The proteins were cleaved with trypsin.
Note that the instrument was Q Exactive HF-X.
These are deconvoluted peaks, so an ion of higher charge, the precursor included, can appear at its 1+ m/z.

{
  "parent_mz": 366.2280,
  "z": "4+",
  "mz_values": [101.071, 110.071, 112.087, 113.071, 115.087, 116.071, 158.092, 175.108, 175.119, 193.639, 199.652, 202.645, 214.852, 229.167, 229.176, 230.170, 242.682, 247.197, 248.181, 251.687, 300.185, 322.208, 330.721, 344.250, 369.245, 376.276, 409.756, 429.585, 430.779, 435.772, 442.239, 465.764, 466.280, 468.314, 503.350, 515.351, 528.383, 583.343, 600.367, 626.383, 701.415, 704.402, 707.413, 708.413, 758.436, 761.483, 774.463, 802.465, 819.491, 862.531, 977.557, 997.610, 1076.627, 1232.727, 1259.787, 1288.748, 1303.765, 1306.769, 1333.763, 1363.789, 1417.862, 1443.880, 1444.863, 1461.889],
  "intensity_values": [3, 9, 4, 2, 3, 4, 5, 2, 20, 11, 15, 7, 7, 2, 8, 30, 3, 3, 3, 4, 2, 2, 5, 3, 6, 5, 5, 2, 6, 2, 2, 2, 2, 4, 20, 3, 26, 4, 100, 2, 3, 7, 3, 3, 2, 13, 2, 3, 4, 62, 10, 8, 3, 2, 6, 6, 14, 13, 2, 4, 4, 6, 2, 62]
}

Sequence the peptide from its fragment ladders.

Charge 4+ and m/z 366.2280 put the neutral mass of the precursor at 1460.883 Da.

From the C-terminus, the y series, with water plus one proton (19.018) as its origin:
y1 175.119: +156.101 = R
y(n) 761.483: +586.364 = an unread stretch
y(n) 862.531: +101.048 = T
y(n) 977.557: +115.026 = a mass that would fit D
y(n) 1076.627: +99.070 = V
Remainder from the last y ion to MH+: 385.26 = R with the terminal +229.16

b series, N-terminal residue first, counted from a proton (1.007):
b(n) 600.367: +599.360 = an unread stretch
b(n) 701.415: +101.048 = T
b(n) 802.465: +101.050 = T
End of the b ladder to MH+ - H2O: 641.41 = an unread stretch

b 802.465 plus y 175.119 differs from the neutral mass plus two protons by 485.31 = a mass that would fit K(+229.16) + Q

Partial sequence: [TMT6plex]-RV(115.026 Da)TT(485.31 Da)R.

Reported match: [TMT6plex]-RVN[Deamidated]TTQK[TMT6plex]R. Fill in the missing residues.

115.026: N[Deamidated], 115.027 by calculation
485.31: QK[TMT6plex], 485.316 by calculation
Peptide mass: 1460.883 Da (calculated).

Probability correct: 0.99
Ions assigned: 101.071 [imm Q] | 112.087 [imm R-NH3] | 158.092 [y1-NH3] | 175.119 [y1] | 193.639 [b1²⁺] | 230.170 [tag ion] | 322.208 [y3-NH3²⁺] | 330.721 [y3²⁺] | 465.764 [b6²⁺] | 468.314 [b2-NH3] | 515.351 [y2-NH3] | 583.343 [b3-NH3] | 600.367 [b3] | 701.415 [b4] | 761.483 [y4] | 774.463 [a5] | 802.465 [b5] | 862.531 [y5] | 977.557 [y6] | 1076.627 [y7] | 1461.889 [prec]